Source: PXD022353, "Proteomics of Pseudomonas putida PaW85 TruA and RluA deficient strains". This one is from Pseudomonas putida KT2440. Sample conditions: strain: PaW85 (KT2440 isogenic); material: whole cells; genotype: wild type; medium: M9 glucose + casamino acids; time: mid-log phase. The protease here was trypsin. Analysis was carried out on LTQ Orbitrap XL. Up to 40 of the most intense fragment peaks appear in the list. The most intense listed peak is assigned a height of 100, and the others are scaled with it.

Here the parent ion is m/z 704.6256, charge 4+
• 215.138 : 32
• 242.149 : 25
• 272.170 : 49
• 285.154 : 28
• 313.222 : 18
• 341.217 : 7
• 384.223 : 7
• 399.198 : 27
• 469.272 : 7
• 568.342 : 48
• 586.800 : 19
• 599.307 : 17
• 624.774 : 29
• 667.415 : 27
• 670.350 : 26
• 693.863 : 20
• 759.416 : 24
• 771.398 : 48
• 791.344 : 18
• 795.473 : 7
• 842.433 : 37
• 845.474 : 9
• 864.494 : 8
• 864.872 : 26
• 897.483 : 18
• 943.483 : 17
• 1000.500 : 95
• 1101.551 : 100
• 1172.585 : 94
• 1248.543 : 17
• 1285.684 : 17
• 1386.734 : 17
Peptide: ALGVQVVGASAFDTLTLATGTATASLHDK - 99%
Monoisotopic mass: 2814.4763 Da | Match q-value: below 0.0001 | Source protein: Glycine dehydrogenase (decarboxylating) 1 (gcvP1, Q88P65) | Species: Pseudomonas putida | Neutral mass: 2814.473 Da
Annotation:
• 215.138 : 32 internal TL
• 242.149 : 25 b3
• 272.170 : 49 ?
• 285.154 : 28 internal GVQ
• 313.222 : 18 a4
• 341.217 : 7 b4
• 384.223 : 7 internal GVQV
• 399.198 : 27 y3
• 469.272 : 7 b5
• 568.342 : 48 b6
• 586.800 : 19 y12^2
• 599.307 : 17 y5
• 624.774 : 29 ?
• 667.415 : 27 b7
• 670.350 : 26 y6
• 693.863 : 20 y14^2
• 759.416 : 24 ?
• 771.398 : 48 y7
• 791.344 : 18 ?
• 795.473 : 7 b9
• 842.433 : 37 y8
• 845.474 : 9 ?
• 864.494 : 8 b10-H2O
• 864.872 : 26 ?
• 897.483 : 18 ?
• 943.483 : 17 y9
• 1000.500 : 95 y10
• 1101.551 : 100 y11
• 1172.585 : 94 y12
• 1248.543 : 17 ?
• 1285.684 : 17 y13
• 1386.734 : 17 y14